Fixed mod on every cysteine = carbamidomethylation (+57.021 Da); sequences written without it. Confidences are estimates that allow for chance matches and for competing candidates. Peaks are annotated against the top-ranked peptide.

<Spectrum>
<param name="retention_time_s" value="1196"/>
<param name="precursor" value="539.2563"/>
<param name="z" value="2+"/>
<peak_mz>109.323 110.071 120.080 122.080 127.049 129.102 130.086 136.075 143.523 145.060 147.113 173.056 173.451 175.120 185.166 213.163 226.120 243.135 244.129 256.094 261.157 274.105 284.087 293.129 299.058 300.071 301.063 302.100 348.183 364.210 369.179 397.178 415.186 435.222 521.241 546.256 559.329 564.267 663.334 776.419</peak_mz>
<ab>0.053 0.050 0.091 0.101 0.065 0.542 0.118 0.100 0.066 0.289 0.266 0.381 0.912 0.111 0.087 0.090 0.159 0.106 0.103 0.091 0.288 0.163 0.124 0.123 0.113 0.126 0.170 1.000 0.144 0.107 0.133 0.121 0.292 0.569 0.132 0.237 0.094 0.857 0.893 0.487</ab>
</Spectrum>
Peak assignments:
129.102 → y(1)-18
130.086 → y(1)-17
145.060 → a(2)
147.113 → y(1)
173.056 → b(2)
185.166 → int(LV-28)
213.163 → int(LV)
243.135 → int(EL)
244.129 → y(2)-17
261.157 → y(2)
274.105 → a(3)
284.087 → b(3)-18
302.100 → b(3)
397.178 → b(4)-18
415.186 → b(4)
435.222 → y(4)
546.256 → y(5)-18
564.267 → y(5)
663.334 → y(6)
776.419 → y(7)
First choice: N[+0.9840]GELVESSNK
ID confidence: high, 99%
Competing matches: none close
PTMs: deamidation on N1; Formula: C43H72N12O20; Cleavages seen: 7 of 9; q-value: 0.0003; Residues the ladder does not order: N1-G2

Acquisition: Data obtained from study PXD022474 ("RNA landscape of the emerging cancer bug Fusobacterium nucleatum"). The biological material was derived from Fusobacterium nucleatum subsp. nucleatum ATCC 23726. Experimental condition: strain: ATCC 23726. The proteins underwent trypsin digestion. Fragment spectra were generated by HCD and measured on Orbitrap Fusion.